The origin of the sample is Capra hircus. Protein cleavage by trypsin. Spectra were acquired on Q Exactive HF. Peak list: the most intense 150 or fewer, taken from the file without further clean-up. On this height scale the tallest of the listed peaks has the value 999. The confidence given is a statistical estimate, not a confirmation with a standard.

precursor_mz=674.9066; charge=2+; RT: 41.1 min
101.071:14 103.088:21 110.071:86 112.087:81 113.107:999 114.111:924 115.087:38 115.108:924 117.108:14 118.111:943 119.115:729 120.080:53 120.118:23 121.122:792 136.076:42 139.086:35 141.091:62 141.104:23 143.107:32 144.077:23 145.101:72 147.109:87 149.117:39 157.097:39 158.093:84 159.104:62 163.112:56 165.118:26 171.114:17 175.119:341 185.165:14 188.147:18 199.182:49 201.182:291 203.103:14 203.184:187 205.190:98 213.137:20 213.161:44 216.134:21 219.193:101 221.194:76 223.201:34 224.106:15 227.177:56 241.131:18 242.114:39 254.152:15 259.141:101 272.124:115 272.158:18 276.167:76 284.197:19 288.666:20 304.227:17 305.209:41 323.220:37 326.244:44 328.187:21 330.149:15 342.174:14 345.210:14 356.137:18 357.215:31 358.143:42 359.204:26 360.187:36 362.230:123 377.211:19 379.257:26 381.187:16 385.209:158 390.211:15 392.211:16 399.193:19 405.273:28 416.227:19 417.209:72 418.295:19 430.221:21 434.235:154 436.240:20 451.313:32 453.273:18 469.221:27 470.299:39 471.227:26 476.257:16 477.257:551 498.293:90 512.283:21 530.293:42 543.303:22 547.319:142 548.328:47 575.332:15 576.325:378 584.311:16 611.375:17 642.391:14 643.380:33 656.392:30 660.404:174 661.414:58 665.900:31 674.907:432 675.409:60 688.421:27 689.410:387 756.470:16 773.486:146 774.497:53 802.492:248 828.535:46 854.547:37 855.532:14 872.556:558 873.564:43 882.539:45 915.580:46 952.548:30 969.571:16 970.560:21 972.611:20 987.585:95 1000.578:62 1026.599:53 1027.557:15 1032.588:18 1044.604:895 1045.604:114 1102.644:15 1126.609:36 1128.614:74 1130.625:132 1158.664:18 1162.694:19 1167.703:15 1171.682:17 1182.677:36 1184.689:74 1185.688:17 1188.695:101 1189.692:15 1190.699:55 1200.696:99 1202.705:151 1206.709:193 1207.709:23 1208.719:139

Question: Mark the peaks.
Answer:
Imm-R-NH3 112.087
tag reporter 113.107
tag reporter 114.111
tag reporter 115.108
tag reporter 117.108
tag reporter 118.111
tag reporter 119.115
tag reporter 120.118
tag reporter 121.122
y1-NH3+ 158.093
internal IG 171.114
y1+ 175.119
internal VI-CO 185.165
internal IL-CO 199.182
internal TT 203.103
internal VI 213.161
internal IL 227.177
y2-NH3+ 259.141
internal IGT 272.158
y2+ 276.167
internal LIG 284.197
internal VIL 326.244
internal DVI 328.187
y3-H2O+ 359.204
y3-NH3+ 360.187
b1+ 362.230
y3+ 377.211
y4-H2O+ 416.227
y4-NH3+ 417.209
y4+ 434.235
b2+ 477.257
y5-NH3+ 530.293
y5+ 547.319
b3+ 576.325
y6-H2O+ 642.391
y6-NH3+ 643.380
y6+ 660.404
a4+ 661.414
parent-H2O++ 665.900
parent++ 674.907
parent++ isotope 675.409
b4+ 689.410
y7-NH3+ 756.470
y7+ 773.486
a5+ 774.497
b5+ 802.492
y8-H2O+ 854.547
y8-NH3+ 855.532
y8+ 872.556
y8+ isotope 873.564
b6+ 915.580
y9-H2O+ 969.571
y9-NH3+ 970.560
b7+ 972.611
y9+ 987.585

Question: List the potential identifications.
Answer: (itraq8)-GDVILIGTTR, near certain, 99%

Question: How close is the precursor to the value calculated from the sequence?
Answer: Calculated m/z: 674.9087; error: -3.1 ppm.

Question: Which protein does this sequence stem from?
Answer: EMAP like 1 (EML1, A0A452EXS9), residues 534 to 543.